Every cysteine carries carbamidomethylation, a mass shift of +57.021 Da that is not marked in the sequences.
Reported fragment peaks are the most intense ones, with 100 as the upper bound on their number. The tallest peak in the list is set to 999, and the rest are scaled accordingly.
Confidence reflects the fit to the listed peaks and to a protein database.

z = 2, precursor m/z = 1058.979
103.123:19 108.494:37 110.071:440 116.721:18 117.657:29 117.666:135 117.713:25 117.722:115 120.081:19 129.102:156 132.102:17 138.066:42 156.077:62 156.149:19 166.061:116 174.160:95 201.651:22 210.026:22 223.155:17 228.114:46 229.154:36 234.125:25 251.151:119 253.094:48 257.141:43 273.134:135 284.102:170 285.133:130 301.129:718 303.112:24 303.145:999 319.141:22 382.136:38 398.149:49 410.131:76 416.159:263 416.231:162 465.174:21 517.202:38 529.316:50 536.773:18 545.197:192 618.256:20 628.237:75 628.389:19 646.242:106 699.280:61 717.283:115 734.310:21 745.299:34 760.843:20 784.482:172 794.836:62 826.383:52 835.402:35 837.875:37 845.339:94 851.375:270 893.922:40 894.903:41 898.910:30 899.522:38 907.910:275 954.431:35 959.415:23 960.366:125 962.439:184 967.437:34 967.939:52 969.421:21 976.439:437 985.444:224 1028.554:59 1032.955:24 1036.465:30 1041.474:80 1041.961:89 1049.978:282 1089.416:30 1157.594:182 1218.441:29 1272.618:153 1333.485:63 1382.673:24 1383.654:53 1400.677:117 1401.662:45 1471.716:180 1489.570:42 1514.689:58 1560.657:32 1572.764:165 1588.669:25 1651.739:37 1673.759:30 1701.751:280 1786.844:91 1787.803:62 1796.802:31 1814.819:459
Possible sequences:
1) YHDETAQDEEDRVLIHF [very high, 99%]
Chemical formula: C92H133N25O33
Explained intensity: 74%
Cleavages seen: 15 of 16
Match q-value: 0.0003
Precursor neutral mass: 2115.943 Da
Matched peaks: imm. H at 110.07 | imm. F at 120.08 | int IH-CO at 223.16 | int IH at 251.15 | int HD at 253.09 | a2 at 273.13 | y2-H2O at 285.13 | b2 at 301.13 | y2 at 303.15 | int HDE at 382.14 | b3-H2O at 398.15 | b3 at 416.16 | y3 at 416.23 | a4 at 517.20 | y4 at 529.32 | b4 at 545.20 | a5 at 618.26 | b5-H2O at 628.24 | y5 at 628.39 | b5 at 646.24 | b6-H2O at 699.28 | b6 at 717.28 | b12++ at 745.30 | y6 at 784.48 | b13++ at 794.84 | b7 at 845.34 | b14++ at 851.38 | b15-H2O++ at 898.91 | y7 at 899.52 | b15++ at 907.91 | b8 at 960.37 | b16-H2O++ at 967.44 | b16-NH3++ at 967.94 | b16++ at 976.44 | y8 at 1028.55 | precursor-H2O++ at 1049.98 | b9 at 1089.42 | y9 at 1157.59 | b10 at 1218.44 | y10 at 1272.62 | b11 at 1333.49 | y11-H2O at 1382.67 | y11-NH3 at 1383.65 | y11 at 1400.68 | y12 at 1471.72 | b12 at 1489.57 | a13 at 1560.66 | y13 at 1572.76 | b13 at 1588.67 | b14 at 1701.75 | b15-H2O at 1796.80 | b15 at 1814.82

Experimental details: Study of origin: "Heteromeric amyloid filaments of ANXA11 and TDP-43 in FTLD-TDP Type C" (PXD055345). Taxon: Homo sapiens. Sample details: material: prefrontal cortex, sarkosyl-insoluble filament extract; clinical group: FTLD-TDP type C; extract: sarkosyl-insoluble, chymotrypsin digest; fraction: 1. The sample was digested using chymotrypsin. Measured on Q Exactive Plus (HCD).